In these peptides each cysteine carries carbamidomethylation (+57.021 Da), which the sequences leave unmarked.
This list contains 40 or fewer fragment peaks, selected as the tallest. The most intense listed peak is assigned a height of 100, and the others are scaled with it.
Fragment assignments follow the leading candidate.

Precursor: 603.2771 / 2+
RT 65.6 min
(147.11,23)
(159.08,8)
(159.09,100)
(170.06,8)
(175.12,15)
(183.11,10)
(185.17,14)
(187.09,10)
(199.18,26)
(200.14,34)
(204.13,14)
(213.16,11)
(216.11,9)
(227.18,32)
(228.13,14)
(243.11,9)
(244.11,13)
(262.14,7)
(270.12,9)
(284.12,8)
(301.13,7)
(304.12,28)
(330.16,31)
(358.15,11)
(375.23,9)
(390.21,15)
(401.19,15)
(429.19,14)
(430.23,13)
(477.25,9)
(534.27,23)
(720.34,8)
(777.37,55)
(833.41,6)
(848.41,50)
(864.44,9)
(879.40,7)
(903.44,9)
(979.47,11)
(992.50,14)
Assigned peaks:
immonium W	159.09
y7	777.37
y8	848.41
a4	330.16
y1	147.11
y5	534.27
y3	390.21
a5	401.19
b5	429.19
y2	204.13
internal GW	244.11
b4	358.15
y4	477.25
internal GW-CO	216.11
y6	720.34
internal GGW	301.13
Possible identities:
#1 GGGWAGWGSWGK (secure, 99%)
Modified residues: none
Elemental formula: C57H72N16O14
Precursor error: -1.4 ppm
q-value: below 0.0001
Order taken from the database: G1-W4

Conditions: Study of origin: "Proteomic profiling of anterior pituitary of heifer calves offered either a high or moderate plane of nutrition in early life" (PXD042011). The sample analysed here came from Bos taurus. Sample conditions: material: anterior pituitary; time: 21 weeks of age. The enzyme used for digestion was trypsin. Instrument used: Q Exactive HF. Fragmentation used: HCD.